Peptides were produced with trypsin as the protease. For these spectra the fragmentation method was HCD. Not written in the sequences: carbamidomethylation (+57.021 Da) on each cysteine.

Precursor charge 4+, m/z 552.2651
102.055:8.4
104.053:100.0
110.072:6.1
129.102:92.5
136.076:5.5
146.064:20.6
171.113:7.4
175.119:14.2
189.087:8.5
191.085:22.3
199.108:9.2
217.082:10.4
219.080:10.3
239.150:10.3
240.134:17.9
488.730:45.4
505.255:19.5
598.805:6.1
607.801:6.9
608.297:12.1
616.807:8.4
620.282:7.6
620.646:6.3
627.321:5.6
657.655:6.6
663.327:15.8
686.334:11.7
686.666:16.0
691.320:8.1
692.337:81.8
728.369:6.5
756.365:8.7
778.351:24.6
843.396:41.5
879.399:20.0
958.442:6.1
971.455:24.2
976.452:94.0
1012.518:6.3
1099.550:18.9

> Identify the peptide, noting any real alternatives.
1) MSENLRGADQKPTSADCAVR - almost certain, 99%

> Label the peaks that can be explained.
[(102.055, "immonium E"), (104.053, "immonium M"), (171.113, "internal AV"), (175.119, "y1"), (189.087, "internal TS"), (191.085, "a2"), (199.108, "internal PT"), (217.082, "internal SE"), (219.080, "b2"), (488.730, "y9^2+"), (505.255, "y4"), (607.801, "y11-18^2+"), (608.297, "y11-17^2+"), (616.807, "y11^2+"), (620.282, "y5"), (663.327, "y18^3+"), (691.320, "y6"), (692.337, "y19^3+"), (778.351, "y7"), (879.399, "y8"), (958.442, "y9-18"), (976.452, "y9")]

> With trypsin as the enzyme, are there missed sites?
Missed sites: 1, after R6.